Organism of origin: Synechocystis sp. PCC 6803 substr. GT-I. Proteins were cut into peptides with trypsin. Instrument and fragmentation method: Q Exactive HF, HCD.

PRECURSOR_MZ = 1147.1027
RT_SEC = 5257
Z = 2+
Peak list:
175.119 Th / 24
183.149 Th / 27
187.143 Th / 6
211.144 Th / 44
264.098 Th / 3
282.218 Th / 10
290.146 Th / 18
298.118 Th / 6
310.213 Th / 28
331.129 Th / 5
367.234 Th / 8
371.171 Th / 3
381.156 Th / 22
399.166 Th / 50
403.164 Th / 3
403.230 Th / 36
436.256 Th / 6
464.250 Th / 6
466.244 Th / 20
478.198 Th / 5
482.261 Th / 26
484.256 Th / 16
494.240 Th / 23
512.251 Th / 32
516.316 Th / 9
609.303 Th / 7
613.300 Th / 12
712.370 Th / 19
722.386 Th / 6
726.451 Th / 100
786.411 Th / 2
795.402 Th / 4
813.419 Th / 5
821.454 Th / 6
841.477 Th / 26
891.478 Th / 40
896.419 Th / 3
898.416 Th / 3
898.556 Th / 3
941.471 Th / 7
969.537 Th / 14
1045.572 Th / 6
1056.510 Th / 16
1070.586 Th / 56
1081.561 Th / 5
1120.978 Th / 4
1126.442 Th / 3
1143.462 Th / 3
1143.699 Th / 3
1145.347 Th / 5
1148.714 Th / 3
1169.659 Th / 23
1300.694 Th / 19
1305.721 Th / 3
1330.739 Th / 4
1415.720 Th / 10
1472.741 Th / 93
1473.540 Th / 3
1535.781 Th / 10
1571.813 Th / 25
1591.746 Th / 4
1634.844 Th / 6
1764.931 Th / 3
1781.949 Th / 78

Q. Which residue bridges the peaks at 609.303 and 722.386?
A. The two peaks differ by 113.083; this matches leucine or isoleucine (L/I), residue mass 113.084.

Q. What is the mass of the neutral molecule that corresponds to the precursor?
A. First m/z − 1.00728, then × 2: 2292.191 Da.

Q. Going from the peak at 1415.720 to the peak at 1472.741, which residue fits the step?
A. The interval measures 57.021 and matches glycine (G), residue mass 57.021.

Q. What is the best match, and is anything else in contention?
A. (pyro)-QWTIPLVGDMVTQDPLIIDR
ID confidence: high, 99%

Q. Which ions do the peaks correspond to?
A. y1 175.119; int. IP-CO 183.149; int. IP 211.144; y2 290.146; b2 298.118; int. PLV 310.213; int. PLVG 367.234; a3 371.171; b3-H2O 381.156; b3 399.166; int. VGDM 403.164; y3 403.230; int. PLVGD 482.261; a4 484.256; b4-H2O 494.240; b4 512.251; y4 516.316; b5 609.303; int. PLVGDM 613.300; b6 722.386; y6 726.451; y14^2+ 786.411; b7 821.454; y7 841.477; y16^2+ 891.478; y8 969.537; y9 1070.586; y10 1169.659; y11 1300.694; y12 1415.720; y13 1472.741; y14 1571.813; y16-NH3 1764.931; y16 1781.949

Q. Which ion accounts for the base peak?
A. m/z 726.451 is y6: the last 6 residues (PLIIDR), charge 1+.